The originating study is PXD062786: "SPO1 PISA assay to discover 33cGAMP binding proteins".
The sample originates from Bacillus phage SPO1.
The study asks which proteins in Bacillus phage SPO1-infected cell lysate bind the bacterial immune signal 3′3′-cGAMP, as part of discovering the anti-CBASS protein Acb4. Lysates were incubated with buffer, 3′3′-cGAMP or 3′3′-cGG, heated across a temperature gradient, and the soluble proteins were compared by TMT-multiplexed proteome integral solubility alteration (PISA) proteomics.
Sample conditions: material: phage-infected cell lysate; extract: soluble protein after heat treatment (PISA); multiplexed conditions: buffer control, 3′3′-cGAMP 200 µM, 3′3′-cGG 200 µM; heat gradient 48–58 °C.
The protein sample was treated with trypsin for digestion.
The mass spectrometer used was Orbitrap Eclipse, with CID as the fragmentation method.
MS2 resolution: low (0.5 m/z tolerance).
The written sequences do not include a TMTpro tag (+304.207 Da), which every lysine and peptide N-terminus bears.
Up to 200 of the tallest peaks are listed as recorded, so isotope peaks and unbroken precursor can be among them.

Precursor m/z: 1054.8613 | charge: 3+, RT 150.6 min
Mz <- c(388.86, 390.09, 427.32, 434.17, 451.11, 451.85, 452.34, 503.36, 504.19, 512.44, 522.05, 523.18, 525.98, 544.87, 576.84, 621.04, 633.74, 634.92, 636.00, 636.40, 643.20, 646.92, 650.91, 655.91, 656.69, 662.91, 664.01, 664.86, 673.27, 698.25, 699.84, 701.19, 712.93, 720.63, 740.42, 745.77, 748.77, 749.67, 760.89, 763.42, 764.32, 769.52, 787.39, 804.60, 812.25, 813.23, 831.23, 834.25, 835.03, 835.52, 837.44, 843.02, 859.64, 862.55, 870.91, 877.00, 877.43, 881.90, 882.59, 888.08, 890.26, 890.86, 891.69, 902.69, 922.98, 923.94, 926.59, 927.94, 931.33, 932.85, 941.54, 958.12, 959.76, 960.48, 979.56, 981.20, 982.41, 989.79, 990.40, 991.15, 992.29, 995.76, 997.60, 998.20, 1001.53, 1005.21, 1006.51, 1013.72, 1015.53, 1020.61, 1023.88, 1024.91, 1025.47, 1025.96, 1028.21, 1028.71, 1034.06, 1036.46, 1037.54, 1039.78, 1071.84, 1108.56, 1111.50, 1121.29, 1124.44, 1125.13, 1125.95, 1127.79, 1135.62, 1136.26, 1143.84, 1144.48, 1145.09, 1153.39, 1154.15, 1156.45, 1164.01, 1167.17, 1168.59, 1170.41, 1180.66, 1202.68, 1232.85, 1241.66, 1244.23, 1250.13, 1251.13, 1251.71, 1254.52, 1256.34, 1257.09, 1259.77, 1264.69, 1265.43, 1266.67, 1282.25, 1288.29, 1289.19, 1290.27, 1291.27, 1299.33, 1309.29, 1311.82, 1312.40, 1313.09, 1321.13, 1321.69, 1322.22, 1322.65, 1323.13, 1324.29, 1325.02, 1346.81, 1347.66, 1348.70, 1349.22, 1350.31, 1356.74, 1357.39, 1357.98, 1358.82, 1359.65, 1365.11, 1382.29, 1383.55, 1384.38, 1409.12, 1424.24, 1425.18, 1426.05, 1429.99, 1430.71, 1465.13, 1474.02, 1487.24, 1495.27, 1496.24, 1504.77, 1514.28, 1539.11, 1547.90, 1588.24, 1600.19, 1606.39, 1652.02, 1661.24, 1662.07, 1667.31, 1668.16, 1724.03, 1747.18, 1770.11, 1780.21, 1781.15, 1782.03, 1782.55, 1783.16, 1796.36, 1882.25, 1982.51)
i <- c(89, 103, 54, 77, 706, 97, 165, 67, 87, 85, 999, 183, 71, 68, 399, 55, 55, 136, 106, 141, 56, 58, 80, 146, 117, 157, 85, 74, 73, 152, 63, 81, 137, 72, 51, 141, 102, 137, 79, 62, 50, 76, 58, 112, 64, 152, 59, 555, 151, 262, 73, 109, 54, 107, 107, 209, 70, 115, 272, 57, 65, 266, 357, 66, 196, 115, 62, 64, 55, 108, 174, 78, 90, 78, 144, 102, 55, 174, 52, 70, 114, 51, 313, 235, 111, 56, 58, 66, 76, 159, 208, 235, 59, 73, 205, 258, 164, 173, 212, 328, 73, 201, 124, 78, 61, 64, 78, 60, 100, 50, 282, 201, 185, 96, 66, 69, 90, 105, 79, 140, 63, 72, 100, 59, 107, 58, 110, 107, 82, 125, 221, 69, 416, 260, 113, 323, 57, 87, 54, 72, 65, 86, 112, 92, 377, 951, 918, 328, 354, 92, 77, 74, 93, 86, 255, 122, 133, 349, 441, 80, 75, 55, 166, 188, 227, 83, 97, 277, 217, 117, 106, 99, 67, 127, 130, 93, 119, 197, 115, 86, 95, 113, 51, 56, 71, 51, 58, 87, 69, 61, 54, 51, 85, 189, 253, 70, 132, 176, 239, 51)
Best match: NDEPYTTDAINEITEQM(+15.99)NQLAK
How sure: 0.99
Other possibilities: none
Mods: oxidation on M17; Formula: C122[13C]14H218N30[15N]4O49S; Theoretical neutral mass: 3161.5684 Da; Share of listed intensity explained: 18%; Backbone bonds with an ion: 9 of 21; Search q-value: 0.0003; Neutral mass: 3161.562 Da
Explained peaks: y1 = 451.11, y2 = 522.05, y2 isotope = 523.18, y7++ = 576.84, y4 = 763.42, b12++ = 834.25, y5 = 877.43, b13++ = 890.86, b14++ = 941.54, b19++ = 1264.69, b20++ = 1321.13, b21++ = 1356.74